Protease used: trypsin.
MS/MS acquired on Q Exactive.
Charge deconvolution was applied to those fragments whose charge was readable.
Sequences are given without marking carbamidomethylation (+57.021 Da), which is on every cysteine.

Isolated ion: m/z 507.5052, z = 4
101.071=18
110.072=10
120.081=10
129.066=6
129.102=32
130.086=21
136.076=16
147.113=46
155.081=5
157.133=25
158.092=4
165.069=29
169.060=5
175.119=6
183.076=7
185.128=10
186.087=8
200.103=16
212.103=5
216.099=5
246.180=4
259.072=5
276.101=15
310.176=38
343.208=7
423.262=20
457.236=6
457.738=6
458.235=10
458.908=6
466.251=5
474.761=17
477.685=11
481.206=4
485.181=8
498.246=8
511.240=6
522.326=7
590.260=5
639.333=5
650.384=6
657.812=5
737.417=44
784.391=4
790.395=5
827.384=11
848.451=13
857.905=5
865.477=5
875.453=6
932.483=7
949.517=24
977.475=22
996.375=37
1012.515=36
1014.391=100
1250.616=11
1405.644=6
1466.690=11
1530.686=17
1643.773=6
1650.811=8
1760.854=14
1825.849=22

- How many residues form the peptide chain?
  17 residues in total.

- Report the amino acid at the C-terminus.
  The residue is lysine (K).

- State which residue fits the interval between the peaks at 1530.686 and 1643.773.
  Measured gap 113.087 versus residue mass 113.084: a match to leucine or isoleucine (L/I).

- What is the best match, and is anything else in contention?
  LAQALTDM(ox)RQQHDEQVK, 0.99

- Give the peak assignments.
  101.07: immonium Q
110.07: immonium H
129.10: y1-18
130.09: y1-17
147.11: y1
157.13: a2
185.13: b2
246.18: y2
657.81: y10(2+)
827.38: b14(2+)
857.91: y14(2+)
1250.62: y10-64
1466.69: y12-64
1530.69: y12
1643.77: y13
1650.81: y14-64
1825.85: y15-17

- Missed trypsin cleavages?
  The enzyme failed to cut after R9, giving a count of 1.

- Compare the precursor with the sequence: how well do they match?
  The calculated value is m/z 507.5048, and the resulting error is +0.7 ppm.

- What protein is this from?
  Lamin-B1 isoform X1 (lmnb1, A0AC58GIK1), residues 243 to 259.